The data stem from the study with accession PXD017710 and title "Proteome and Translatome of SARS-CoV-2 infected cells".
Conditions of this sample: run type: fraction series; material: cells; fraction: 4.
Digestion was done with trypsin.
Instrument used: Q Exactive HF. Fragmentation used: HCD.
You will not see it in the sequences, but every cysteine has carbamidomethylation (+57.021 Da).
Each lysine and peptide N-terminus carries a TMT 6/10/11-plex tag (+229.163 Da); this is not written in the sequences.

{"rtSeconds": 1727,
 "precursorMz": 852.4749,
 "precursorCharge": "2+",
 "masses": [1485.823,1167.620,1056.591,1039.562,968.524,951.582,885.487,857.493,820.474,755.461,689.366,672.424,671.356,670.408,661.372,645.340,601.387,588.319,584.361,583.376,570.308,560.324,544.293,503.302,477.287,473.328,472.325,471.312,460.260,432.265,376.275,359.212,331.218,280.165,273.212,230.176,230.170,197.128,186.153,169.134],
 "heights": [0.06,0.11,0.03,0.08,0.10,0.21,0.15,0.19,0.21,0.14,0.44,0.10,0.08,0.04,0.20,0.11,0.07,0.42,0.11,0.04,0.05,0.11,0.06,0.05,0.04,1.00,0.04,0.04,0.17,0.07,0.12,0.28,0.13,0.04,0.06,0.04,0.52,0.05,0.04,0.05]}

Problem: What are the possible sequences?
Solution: ETQTPVM[Oxidation]AQPK
Estimated probability: 0.99
Runners-up: n/a

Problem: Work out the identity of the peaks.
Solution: PV-CO internal 169.134 | PV internal 197.128 | cleaved tag 230.170 | a1 331.218 | b1 359.212 | y1 376.275 | a2 432.265 | b2 460.260 | y2 473.328 | a3 560.324 | b3-H2O 570.308 | y3-H2O 583.376 | y3-NH3 584.361 | b3 588.319 | y3 601.387 | a4 661.372 | b4-H2O 671.356 | y4 672.424 | b4 689.366 | y5-CH4SO 755.461 | p-CH4SO^2+ 820.474 | a6 857.493 | b6 885.487 | y7-CH4SO 951.582 | b7-CH4SO 968.524 | b8-CH4SO 1039.562 | b9-CH4SO 1167.620

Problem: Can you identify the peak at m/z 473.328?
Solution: m/z 473.328 represents y2, namely the last 2 residues (PK), charge 1+.

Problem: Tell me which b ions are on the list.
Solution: b1, b2, b3, b4 and b6.

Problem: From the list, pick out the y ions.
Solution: y1, y2, y3 and y4.